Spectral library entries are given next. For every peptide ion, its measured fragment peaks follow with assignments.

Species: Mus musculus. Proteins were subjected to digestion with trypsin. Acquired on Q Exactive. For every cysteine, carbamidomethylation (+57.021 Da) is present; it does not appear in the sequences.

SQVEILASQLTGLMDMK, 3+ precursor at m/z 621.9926
129.102, 13 <y1-H2O>
136.076, 14
147.113, 17 <y1>
157.134, 7
159.076, 7 <int(AS)>
159.092, 9
169.135, 10
173.128, 13
175.120, 9
181.100, 7
199.071, 8 <b2-NH3>
199.181, 9
201.124, 10 <int(VE-CO)>
203.101, 7
213.160, 9
215.139, 9 <int(LT)>
216.098, 100 <b2>
229.118, 19 <int(VE)>
243.134, 8 <int(EI)>
254.150, 7 <int(LAS-H2O)>
272.161, 13 <int(LAS)>
278.152, 58 <y2>
315.167, 17 <b3>
342.204, 12 <int(VEI)>
393.182, 18 <y3>
417.178, 12 <int(GLMD)>
444.209, 32 <b4>
524.221, 34 <y4>
557.293, 17 <b5>
670.380, 17 <b6>
694.327, 49 <y6>
790.415, 17
795.378, 77 <y7>
796.371, 15
Confidence: secure

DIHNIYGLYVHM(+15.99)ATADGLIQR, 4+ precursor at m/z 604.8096
173.129, 12
175.119, 70 <y1>
183.149, 12
185.165, 9
201.124, 45 <a2>
211.145, 16
215.139, 9
216.098, 9
219.149, 42
233.164, 16
237.135, 13 <int(VH)>
246.127, 11
251.150, 13 <int(IH)>
252.109, 10 <int(HN)>
261.159, 27
272.136, 10
303.179, 49 <y2>
322.178, 9
348.166, 16 <b3-H2O>
364.692, 10
366.179, 32 <b3>
400.199, 9 <int(YVH)>
416.262, 100 <y3>
445.251, 53
480.221, 55 <b4>
529.347, 8 <y4>
548.325, 14
549.283, 15
558.337, 27
586.368, 57 <y5>
593.304, 40 <b5>
617.285, 10
667.330, 10
667.802, 11
701.397, 35 <y6>
761.418, 11
813.393, 15 <b7>
946.508, 14
963.482, 39
1000.478, 10
Confidence: secure

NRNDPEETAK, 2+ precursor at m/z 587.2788
84.081, 37 <K-NH3 immonium>
102.056, 11 <E immonium>
129.103, 60 <y1-H2O>
130.087, 48 <y1-NH3>
147.113, 64 <y1>
175.119, 10
218.151, 31 <y2>
227.101, 6 <int(PE)>
254.125, 7 <b2-NH3>
271.152, 7 <b2>
319.197, 32 <y3>
405.179, 6
428.235, 9
433.745, 6
448.237, 6 <y4>
461.932, 7
470.196, 8 <b8-NH3 2+>
477.351, 10
492.076, 6
500.222, 100 <b4>
511.203, 18
514.548, 26
528.575, 21
531.649, 8
551.214, 18
553.310, 6
578.276, 9 <prec-H2O 2+>
578.768, 27 <prec-NH3 2+>
593.859, 6
674.336, 37 <y6>
726.316, 21 <b6>
855.355, 32 <b7>
912.383, 6
938.388, 9 <b8-H2O>
956.404, 7 <b8>
999.438, 6
1027.440, 9 <b9>
Confidence: secure